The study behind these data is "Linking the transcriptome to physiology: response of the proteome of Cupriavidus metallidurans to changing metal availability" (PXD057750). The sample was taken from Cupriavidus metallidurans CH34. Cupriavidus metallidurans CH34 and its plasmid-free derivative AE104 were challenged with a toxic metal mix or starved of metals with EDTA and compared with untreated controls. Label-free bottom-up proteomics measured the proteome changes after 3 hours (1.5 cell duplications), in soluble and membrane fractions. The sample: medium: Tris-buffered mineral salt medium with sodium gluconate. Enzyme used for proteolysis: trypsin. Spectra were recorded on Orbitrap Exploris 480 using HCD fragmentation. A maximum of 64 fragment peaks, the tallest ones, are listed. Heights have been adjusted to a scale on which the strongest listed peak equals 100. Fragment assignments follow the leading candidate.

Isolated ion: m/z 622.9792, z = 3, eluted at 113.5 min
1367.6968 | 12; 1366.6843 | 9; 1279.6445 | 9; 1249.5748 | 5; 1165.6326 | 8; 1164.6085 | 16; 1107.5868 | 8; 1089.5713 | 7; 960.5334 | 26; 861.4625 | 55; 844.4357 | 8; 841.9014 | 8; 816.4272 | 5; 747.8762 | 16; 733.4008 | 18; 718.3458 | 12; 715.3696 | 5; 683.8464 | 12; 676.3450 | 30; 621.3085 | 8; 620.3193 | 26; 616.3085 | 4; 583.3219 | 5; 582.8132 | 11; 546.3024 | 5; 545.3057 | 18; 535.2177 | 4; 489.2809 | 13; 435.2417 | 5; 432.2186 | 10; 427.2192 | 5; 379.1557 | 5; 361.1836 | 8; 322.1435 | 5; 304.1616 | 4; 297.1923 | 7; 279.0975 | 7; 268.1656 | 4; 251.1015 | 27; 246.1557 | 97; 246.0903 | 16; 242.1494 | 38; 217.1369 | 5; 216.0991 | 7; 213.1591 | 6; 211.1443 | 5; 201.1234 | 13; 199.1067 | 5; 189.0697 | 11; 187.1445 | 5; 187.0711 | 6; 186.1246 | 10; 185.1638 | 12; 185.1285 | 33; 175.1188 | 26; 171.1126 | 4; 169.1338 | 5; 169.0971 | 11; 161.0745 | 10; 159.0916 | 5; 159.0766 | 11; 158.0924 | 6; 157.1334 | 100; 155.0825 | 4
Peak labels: 175.1188 y1, 246.1557 y2, 361.1836 y3, 432.2186 y4, 545.3057 y5, 676.3450 y6, 861.4625 y7, 960.5334 y8, 1107.5868 y9, 1164.6085 y10, 582.8132 y10++, 1279.6445 y11, 1366.6843 y12, 683.8464 y12++, 747.8762 y14++, 841.9014 y16++, 185.1285 b2, 242.1494 b3, 158.0924 y1-NH3, 844.4357 y7-NH3, 157.1334 a2, 159.0766 int(AS), 161.0745 int(GM-CO), 171.1126 int(LG), 187.0711 int(AD), 189.0697 int(GM), 216.0991 int(GAS), 246.0903 int(GMG), 489.2809 int(GFVK[+57.0215]), 1367.6968 y12 13C
Call: ALGMGASDGFVK[+57.0215]MLADAR, very likely
Modified residues: carbamidomethylation on K12
Chemical formula: C79H131N23O25S2
Calculated mass: 1865.9128 Da
Intensity explained: 70%
Backbone bonds with an ion: 15 of 17
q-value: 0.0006
Taxon: Cupriavidus metallidurans
Observed mass: 1865.916 Da